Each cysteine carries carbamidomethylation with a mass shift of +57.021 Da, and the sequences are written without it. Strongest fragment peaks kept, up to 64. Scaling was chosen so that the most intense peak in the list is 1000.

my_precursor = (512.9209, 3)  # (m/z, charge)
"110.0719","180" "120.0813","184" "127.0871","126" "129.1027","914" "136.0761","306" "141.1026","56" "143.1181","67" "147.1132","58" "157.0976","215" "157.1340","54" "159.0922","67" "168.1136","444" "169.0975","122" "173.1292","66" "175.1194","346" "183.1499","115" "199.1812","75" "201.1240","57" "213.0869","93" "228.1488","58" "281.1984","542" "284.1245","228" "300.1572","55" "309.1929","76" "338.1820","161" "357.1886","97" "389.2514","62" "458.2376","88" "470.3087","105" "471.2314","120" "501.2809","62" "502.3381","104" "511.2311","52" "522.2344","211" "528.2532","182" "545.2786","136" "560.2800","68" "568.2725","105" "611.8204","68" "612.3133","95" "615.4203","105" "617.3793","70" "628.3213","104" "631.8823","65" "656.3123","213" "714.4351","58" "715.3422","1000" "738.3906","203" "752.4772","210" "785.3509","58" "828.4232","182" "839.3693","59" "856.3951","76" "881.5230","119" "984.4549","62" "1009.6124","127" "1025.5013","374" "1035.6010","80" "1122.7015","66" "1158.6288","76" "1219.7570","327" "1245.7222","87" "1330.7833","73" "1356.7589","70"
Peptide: GVDPALQYK(carb)AM(ox)ER
Confidence in the match: tentative
Neutral mass: 1535.741 Da
Fragment ions: 129.1027 [a_2], 136.0761 [Imm-Y], 157.0976 [b_2], 175.1194 [y_1], 284.1245 [internal DPA], 458.2376 [y_4-64], 522.2344 [y_4], 839.3693 [y_6-17], 856.3951 [y_6], 984.4549 [y_7]

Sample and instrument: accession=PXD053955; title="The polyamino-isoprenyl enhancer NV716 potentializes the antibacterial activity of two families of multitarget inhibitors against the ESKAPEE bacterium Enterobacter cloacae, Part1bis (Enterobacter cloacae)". The sample under study is from Enterobacter cloacae. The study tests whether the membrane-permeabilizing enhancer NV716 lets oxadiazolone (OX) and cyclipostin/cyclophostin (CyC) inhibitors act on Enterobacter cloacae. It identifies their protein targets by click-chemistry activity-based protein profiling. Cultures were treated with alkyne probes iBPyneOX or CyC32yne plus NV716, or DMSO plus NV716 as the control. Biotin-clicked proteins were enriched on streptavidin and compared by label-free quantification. Conditions of this sample: strain: ATCC 23355; material: cell lysate; extract: streptavidin enrichment of click-labelled proteins. Proteins were subjected to digestion with trypsin. The experiment used Q Exactive Plus as its mass spectrometer. Processing: isotope clusters collapsed and converted to charge 1; other peaks left as measured.